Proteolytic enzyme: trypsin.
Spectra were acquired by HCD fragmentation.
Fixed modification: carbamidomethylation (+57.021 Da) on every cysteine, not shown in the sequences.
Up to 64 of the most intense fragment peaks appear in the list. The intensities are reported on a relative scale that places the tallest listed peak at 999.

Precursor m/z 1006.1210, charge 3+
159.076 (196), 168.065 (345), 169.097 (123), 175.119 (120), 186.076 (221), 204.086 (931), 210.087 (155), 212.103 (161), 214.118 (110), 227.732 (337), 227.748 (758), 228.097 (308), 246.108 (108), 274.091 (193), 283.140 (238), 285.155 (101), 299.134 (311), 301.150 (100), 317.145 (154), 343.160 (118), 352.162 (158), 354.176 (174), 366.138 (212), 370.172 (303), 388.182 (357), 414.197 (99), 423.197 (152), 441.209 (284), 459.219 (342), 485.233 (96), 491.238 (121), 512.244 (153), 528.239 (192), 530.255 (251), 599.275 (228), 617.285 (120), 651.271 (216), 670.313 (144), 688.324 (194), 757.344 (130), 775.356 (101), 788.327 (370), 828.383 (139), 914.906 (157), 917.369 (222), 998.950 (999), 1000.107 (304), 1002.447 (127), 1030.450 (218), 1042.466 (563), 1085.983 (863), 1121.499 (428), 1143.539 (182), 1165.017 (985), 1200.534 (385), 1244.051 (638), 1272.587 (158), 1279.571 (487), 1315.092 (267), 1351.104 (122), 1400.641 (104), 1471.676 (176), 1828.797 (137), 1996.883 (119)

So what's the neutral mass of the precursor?
3015.341 Da, from (m/z − 1.00728) × 3.

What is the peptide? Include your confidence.
ASSAAAASASASSPAGGGGEAQELLEHCGVCR
Conf.: 99%

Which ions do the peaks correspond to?
b2+ = 159.076 | internal-PA = 169.097 | y1+ = 175.119 | internal-AAA = 214.118 | b3-H2O+ = 228.097 | b3+ = 246.108 | internal-PAGG = 283.140 | internal-AAAA = 285.155 | b4-H2O+ = 299.134 | internal-SAAA = 301.150 | b4+ = 317.145 | internal-ASSP = 343.160 | b5-H2O+ = 370.172 | b5+ = 388.182 | b6-H2O+ = 441.209 | b6+ = 459.219 | y4+ = 491.238 | b7-H2O+ = 512.244 | b7+ = 530.255 | b8-H2O+ = 599.275 | b8+ = 617.285 | y5+ = 651.271 | b9-H2O+ = 670.313 | b9+ = 688.324 | b10-H2O+ = 757.344 | b10+ = 775.356 | y6+ = 788.327 | b11-H2O+ = 828.383 | y17++ = 914.906 | y7+ = 917.369 | y19++ = 998.950 | parent-H2O+++ = 1000.107 | b13-H2O+ = 1002.447 | y8+ = 1030.450 | y20++ = 1042.466 | y21++ = 1085.983 | y22++ = 1121.499 | y9+ = 1143.539 | y23++ = 1165.017 | y24++ = 1200.534 | y25++ = 1244.051 | y10+ = 1272.587 | y26++ = 1279.571 | y27++ = 1315.092 | y11+ = 1400.641 | y12+ = 1471.676 | y17+ = 1828.797 | y19+ = 1996.883

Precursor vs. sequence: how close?
Error in ppm: 0.0 (calculated m/z 1006.1210).